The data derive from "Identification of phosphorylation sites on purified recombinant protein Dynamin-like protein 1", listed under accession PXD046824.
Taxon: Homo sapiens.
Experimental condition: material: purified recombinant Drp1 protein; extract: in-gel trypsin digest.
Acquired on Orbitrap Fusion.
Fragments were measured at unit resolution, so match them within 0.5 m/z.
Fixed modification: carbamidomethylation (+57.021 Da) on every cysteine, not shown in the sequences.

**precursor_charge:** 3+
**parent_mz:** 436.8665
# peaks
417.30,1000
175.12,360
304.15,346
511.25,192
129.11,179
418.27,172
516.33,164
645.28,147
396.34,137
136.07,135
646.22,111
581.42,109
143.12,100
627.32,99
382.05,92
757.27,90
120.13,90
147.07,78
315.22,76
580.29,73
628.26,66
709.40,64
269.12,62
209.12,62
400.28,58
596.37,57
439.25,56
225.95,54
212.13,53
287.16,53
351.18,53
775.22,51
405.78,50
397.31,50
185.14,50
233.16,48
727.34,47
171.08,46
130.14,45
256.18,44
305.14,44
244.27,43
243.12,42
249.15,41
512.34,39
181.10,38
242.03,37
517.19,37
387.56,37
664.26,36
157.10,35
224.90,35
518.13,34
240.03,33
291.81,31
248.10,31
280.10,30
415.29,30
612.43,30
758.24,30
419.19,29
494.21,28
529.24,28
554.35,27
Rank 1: not identified